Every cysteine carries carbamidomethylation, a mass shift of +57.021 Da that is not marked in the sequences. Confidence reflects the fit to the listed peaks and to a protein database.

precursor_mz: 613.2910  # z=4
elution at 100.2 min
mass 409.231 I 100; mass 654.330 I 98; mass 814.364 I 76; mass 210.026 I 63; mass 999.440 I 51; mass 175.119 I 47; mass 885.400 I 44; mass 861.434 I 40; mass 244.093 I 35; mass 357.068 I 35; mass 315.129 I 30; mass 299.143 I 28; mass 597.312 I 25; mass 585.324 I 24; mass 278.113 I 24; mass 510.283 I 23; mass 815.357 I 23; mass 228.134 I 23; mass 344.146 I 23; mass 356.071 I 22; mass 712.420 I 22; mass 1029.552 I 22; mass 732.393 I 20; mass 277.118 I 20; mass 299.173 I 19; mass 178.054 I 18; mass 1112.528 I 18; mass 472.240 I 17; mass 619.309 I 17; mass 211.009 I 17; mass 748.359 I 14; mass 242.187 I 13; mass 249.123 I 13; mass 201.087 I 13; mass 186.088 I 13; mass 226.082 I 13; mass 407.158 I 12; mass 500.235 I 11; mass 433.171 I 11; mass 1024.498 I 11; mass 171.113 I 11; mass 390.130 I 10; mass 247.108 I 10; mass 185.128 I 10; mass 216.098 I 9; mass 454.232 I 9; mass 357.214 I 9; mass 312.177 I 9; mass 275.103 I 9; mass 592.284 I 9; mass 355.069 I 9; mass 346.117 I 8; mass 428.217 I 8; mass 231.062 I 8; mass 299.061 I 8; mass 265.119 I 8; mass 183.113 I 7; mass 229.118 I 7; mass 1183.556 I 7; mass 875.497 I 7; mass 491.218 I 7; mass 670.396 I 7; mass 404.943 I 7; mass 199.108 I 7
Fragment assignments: {"175.12": "y1 +R", "312.18": "y2 +H", "409.23": "y3 +P", "510.28": "y4 +T", "597.31": "y5 +S", "654.33": "y6 +G", "814.36": "y7 +C", "885.40": "y8 +A", "999.44": "y9 +N", "1112.53": "y10 +L", "1183.56": "y11 +A", "592.28": "y11 2+", "242.19": "b2 +LK", "357.21": "b3 +D", "472.24": "b4 +D", "585.32": "b5 +L", "732.39": "b6 +F", "861.43": "b7 +E", "1024.50": "b8 +Y", "491.22": "y9-H2O 2+", "454.23": "b4-H2O", "171.11": "internal TP-CO", "185.13": "internal AL", "186.09": "internal NA", "199.11": "internal TP", "201.09": "internal EA", "216.10": "internal NE-CO", "226.08": "internal NE-H2O", "228.13": "internal LN", "229.12": "internal DL", "231.06": "internal DD", "244.09": "internal NE", "249.12": "internal FE-CO", "277.12": "internal FE", "278.11": "internal YN", "299.17": "internal ALN", "315.13": "internal NEA", "344.15": "internal DDL", "346.12": "internal NAC", "407.16": "internal EYN", "428.22": "internal NEAL"}
Match: LKDDLFEYNEALNACGSTPHR
P(correct): 0.99
Other possibilities: none found
Precursor mass error: +0.7 ppm | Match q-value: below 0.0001 | Precursor neutral mass: 2449.135 Da | Order not fixed by the main ion series: L1-K2, N9-E10

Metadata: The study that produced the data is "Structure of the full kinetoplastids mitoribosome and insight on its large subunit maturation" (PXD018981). The study covers Leishmania tarentolae and Trypanosoma cruzi cruzi. The proteins underwent trypsin digestion. Acquisition: HCD on Q Exactive.